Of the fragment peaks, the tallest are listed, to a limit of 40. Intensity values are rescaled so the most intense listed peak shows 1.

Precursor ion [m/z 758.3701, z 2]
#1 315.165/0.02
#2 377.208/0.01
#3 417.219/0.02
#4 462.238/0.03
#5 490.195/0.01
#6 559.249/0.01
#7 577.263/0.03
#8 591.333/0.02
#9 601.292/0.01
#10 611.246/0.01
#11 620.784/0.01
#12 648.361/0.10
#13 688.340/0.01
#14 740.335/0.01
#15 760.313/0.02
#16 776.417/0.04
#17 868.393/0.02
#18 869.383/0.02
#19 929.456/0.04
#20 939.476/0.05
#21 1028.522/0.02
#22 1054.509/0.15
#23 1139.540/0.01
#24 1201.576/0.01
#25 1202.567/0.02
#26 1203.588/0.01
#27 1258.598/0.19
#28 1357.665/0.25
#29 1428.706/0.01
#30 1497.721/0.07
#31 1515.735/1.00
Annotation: {"377.208": "y3 +TEK", "591.333": "y4 +K[+86.0368]", "648.361": "y5 +G", "776.417": "y6 +Q", "939.476": "y7 +Y", "1054.509": "y8 +D", "1201.576": "y9 +F", "601.292": "y9++", "1258.598": "y10 +G", "1357.665": "y11 +V", "1428.706": "y12 +A", "315.165": "b4", "462.238": "b5 +F", "577.263": "b6 +D", "740.335": "b7 +Y", "868.393": "b8 +Q", "1139.540": "b10 +GK[+86.0368]", "559.249": "b6-H2O", "1515.735": "prec"}
First choice: SAVGFDYQGK[+86.0368]TEK (prob. 90%)
Calculated monoisotopic mass: 1514.7253 Da
Intensity explained: 89%
Bonds covered: 10 of 12
From protein: Src substrate cortactin (Cttn, Q60598)
Neutral mass: 1514.726 Da
Order taken from the database: T11-K13

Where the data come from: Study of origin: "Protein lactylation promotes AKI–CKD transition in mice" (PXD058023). Organism(s): Mus musculus. Sample details: material: kidney. Digest: trypsin. MS/MS acquired on timsTOF Pro. Fragments with a clear isotope pattern were recalculated as singly charged ions.